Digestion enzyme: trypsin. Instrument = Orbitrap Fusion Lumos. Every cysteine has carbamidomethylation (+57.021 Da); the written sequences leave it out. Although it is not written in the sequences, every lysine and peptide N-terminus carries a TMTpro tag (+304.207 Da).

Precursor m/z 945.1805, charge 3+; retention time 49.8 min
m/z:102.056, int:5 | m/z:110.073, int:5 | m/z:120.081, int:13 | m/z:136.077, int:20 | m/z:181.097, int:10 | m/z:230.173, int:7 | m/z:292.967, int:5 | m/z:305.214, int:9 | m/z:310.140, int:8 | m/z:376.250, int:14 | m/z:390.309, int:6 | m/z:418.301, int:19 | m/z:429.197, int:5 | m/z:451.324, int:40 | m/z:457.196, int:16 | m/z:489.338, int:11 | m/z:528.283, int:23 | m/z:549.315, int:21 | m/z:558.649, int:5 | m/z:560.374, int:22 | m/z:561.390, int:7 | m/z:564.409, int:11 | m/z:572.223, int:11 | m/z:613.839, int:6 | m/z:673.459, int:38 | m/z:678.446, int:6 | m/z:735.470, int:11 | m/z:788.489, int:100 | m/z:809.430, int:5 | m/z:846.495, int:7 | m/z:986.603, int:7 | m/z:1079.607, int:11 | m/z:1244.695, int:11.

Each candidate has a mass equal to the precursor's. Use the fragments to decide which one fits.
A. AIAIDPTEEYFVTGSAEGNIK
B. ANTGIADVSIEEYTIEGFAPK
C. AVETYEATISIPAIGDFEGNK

Best fit: A

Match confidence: 0.99
What each peak is:
mz,ion
102.056,immonium E
120.081,immonium F
136.077,immonium Y
305.214,intact tag
376.250,b1
451.324,y1
457.196,int(PTEE)
489.338,b2
560.374,b3
564.409,y2
673.459,b4
678.446,y3
735.470,y4
788.489,b5
846.495,y5-H2O
986.603,b7
1079.607,y8